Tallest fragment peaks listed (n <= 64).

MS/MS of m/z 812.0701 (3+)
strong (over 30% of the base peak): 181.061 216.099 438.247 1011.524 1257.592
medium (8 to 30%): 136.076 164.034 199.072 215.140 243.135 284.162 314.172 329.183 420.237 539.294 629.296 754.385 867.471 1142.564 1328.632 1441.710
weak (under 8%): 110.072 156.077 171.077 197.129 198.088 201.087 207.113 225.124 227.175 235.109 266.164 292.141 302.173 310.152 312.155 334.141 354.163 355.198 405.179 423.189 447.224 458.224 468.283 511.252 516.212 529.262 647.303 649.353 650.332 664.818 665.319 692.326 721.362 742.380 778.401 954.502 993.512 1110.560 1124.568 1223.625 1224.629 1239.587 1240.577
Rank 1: SQLEAYSTLLAN(deam)MGSLSQTPGHK
Probability: 0.99
Modifications: deamidation on N12 | Theoretical neutral mass: 2433.1846 Da | Error: +1.6 ppm | Share of listed intensity explained: 82% | Source protein: Ataxin-1 (ATXN1, P54253) | Residues: 172-194 | Taxon: Homo sapiens
Assigned peaks:
imm H 110.07
imm Y 136.08
internal TL-18 197.13
b2-18 198.09
b2-17 199.07
internal EA 201.09
internal AY-28 207.11
internal TL 215.14
b2 216.10
internal LE-18 225.12
internal LL 227.18
internal AY 235.11
internal LE 243.14
y2-18 266.16
internal STL-18 284.16
internal PGH 292.14
internal STL 302.17
b3-17 312.16
internal LEA 314.17
b3 329.18
y4-18 420.24
internal AYST 423.19
y4 438.25
b4 458.22
b5-18 511.25
b5 529.26
y5 539.29
y12^2 629.30
y6-17 650.33
y13^2 664.82
y13^2 M+1 665.32
b6 692.33
y14^2 721.36
y7 754.39
y8 867.47
y9 954.50
y10-18 993.51
y10 1011.52
y11 1142.56
y12-18 1239.59
y12 1257.59
y13 1328.63
y14 1441.71

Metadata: Material from Homo sapiens was analysed. Proteolysis: trypsin. Tandem mass spectra were obtained by HCD.